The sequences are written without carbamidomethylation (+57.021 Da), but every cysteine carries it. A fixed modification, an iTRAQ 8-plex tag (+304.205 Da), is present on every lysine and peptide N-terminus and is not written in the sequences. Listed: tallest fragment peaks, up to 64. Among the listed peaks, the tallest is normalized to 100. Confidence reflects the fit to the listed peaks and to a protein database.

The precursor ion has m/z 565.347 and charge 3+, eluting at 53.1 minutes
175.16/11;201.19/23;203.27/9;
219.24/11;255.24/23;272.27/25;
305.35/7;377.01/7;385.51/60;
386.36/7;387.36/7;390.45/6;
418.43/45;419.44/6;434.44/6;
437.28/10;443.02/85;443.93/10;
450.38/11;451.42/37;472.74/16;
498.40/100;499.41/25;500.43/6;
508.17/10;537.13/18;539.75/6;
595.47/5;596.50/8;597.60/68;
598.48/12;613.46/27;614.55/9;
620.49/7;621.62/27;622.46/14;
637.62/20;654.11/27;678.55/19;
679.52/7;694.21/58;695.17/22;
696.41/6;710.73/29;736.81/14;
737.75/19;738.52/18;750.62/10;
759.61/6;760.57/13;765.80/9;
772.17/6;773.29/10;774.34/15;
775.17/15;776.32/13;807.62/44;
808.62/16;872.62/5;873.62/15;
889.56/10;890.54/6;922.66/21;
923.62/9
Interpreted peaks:
mz,ion
451.42,y1+ +K
621.62,y3+ +GL
750.62,y4+ +E
595.47,y9++
760.57,b5+
873.62,b6+ +L
437.28,b6++
472.74,b7++ +A
613.46,b10-H2O++
Top hit: EAALALAEGLK (highly likely, 90%)
Calculated monoisotopic mass: 1693.0235 Da
Intensity explained: 13%
Bonds covered: 6 of 10
Order taken from the database: E1-A2, A3-A5, G9-L10

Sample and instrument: Sample species: Rattus rattus. Sample details: material: INS-1E insulinoma cells; strain: INS-1E. Enzyme used for proteolysis: trypsin. Measured on LTQ Orbitrap Velos (CID). MS2 resolution: low (0.5 m/z tolerance).